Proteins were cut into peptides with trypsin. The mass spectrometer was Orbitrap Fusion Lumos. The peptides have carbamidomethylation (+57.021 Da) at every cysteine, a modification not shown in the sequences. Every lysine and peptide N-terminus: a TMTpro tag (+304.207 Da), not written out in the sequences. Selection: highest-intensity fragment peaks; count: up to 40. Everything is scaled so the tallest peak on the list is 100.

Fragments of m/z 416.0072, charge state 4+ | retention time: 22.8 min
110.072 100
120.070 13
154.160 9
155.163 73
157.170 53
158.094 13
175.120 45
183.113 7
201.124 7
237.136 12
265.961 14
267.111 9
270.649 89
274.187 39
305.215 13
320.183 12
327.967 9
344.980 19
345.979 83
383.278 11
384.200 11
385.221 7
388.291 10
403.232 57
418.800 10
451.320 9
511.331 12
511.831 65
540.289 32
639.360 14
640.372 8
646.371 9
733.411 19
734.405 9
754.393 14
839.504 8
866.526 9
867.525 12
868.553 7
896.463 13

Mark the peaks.
110.07 Imm-H; 158.09 y1-NH3+; 175.12 y1+; 274.19 y2+; 305.22 intact tag; 320.18 y5++; 385.22 y3-H2O+; 403.23 y3+; 511.83 b4++; 639.36 y5+

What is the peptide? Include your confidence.
DKGLHVEVR, probability 0.85; alternatively DKGLVHEVR, probability 0.10
These differ by one swap of neighbours.

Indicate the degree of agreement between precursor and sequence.
Calculated m/z 416.0052 implies an error of +4.8 ppm.